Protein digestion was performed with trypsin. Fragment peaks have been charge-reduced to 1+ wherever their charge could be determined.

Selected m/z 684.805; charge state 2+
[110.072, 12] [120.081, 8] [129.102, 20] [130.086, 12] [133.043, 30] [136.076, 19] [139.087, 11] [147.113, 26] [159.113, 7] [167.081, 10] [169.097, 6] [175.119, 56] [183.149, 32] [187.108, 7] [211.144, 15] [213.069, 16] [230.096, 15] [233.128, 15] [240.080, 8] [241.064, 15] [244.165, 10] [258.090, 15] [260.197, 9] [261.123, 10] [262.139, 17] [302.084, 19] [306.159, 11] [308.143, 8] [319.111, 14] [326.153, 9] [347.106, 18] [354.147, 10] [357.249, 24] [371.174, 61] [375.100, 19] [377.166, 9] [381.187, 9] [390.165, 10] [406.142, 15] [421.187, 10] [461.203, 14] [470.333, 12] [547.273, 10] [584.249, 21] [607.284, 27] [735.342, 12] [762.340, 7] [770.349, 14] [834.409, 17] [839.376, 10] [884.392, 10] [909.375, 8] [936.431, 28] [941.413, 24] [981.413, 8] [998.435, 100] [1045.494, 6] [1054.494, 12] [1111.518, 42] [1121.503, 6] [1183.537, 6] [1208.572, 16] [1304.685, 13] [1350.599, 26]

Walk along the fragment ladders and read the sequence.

The precursor m/z of 684.805 at charge 2+ translates to a neutral mass of 1367.595 Da.

y ladder, read from the C-terminal end, beginning with water plus a proton (19.018):
y1 175.119: +156.101 = R
y3 421.187: +246.068 = possibly D + M
y4 584.249: +163.062 = Y
y6 770.349: +186.100 = possibly S + V
y7 884.392: +114.043 = N
y8 941.413: +57.021 = G
y9 998.435: +57.022 = G
y10 1111.518: +113.083 = L/I
y11 1208.572: +97.054 = P
Mass difference, last y ion to MH+: 160.03 = C(+57.02)

Here is the b series, read from the N-terminus and starting from a proton (1.007):
b2 258.090: +257.083 = possibly C(+57.02) + P, or E + Q
b3 371.174: +113.084 = L/I

Reading, N- to C-terminus: C[Carbamidomethyl]PLGGN[186.100 Da]Y[246.068 Da]R (unresolved stretches are given as masses). Any L could be I.

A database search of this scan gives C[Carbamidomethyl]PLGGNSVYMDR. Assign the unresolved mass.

Gap 186.100 -> SV (186.100)
Gap 246.068 -> MD (246.067)
The peptide's calculated mass is 1367.596 Da.

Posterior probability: 0.99
Ion assignments: y1+ = 175.12, y3+ = 421.19, y4+ = 584.25, y6+ = 770.35, y7+ = 884.39, y8+ = 941.41, y9+ = 998.44, y10+ = 1111.52, y11+ = 1208.57, b2+ = 258.09, b3+ = 371.17, y6-NH3++ = 377.17, y9-NH3+ = 981.41, b2-H2O+ = 240.08, a1+ = 133.04, a2+ = 230.10, internal SV-CO = 159.11, internal SV-H2O = 169.10, internal PL-CO = 183.15, internal SV = 187.11, internal PL = 211.14, imm(Y) = 136.08